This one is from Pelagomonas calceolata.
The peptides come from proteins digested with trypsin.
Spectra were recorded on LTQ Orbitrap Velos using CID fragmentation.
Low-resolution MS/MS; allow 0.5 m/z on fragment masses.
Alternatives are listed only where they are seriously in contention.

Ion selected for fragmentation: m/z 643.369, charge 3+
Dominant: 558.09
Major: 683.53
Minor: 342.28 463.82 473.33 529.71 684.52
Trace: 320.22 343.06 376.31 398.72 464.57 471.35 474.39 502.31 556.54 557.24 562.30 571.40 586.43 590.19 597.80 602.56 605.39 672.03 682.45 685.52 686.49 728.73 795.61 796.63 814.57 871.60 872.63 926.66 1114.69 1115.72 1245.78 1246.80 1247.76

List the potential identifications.
[TMT6plex]-GAIPVGAMMGMPLPK[TMT6plex]
Match confidence: 0.99
Other contenders: none found

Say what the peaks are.
y4++: 342.28
y1: 376.31
b8++: 463.82
b3: 471.35
y2: 473.33
y2 isotope: 474.39
b9++: 529.71
b10++: 558.09
y4: 683.53
y4 isotope: 684.52
b13++: 728.73
b7: 795.61
y6: 871.60
y6 isotope: 872.63
b10: 1114.69
b10 isotope: 1115.72
b11: 1245.78
b11 isotope: 1246.80